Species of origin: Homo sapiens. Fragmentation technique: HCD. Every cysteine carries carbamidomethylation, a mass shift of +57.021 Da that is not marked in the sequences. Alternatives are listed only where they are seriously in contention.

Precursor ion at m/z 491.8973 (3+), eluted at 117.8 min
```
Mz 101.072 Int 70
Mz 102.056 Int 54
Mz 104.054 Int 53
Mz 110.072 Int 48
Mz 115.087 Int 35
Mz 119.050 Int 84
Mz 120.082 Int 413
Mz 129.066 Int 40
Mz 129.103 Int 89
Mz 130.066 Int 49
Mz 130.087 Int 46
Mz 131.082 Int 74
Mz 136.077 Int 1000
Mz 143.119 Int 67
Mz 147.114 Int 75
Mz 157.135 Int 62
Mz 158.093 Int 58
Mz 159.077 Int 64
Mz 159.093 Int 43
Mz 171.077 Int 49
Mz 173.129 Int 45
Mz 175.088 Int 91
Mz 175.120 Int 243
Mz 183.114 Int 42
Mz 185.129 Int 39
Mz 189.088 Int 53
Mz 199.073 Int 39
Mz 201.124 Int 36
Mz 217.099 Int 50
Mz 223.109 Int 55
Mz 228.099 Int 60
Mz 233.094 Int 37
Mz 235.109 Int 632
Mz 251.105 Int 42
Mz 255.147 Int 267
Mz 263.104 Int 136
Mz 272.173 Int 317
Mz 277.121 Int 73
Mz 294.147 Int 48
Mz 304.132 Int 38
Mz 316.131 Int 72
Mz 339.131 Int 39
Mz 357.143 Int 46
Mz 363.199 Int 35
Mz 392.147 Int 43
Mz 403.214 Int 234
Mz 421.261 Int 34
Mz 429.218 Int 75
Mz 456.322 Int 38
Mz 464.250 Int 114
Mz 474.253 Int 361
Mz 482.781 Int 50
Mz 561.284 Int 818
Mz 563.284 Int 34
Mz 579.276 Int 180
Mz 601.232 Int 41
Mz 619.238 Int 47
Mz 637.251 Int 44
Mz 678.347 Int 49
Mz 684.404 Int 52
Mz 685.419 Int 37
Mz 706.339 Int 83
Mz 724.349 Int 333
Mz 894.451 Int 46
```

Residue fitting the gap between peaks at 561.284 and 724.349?
Delta = 163.065; match: tyrosine (Y) (residue mass 163.063).

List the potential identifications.
DFESTGLYSAMPR (prob. 99%)

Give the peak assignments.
[(102.056, "E immonium"), (104.054, "M immonium"), (120.082, "F immonium"), (131.082, "int TG-CO"), (136.077, "Y immonium"), (158.093, "y1-NH3"), (159.077, "int TG"), (171.077, "int ST-H2O"), (175.120, "y1"), (189.088, "int ST"), (223.109, "int YS-CO"), (233.094, "int YS-H2O"), (235.109, "a2"), (251.105, "int YS"), (255.147, "y2-NH3"), (263.104, "b2"), (272.173, "y2"), (277.121, "int FE"), (392.147, "b3"), (403.214, "y3"), (474.253, "y4"), (561.284, "y5"), (619.238, "b6-H2O"), (637.251, "b6"), (706.339, "y6-H2O"), (724.349, "y6"), (894.451, "y8")]

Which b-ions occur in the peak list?
b2, b3 and b6.

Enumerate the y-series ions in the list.
y1, y2, y3, y4, y5, y6 and y8.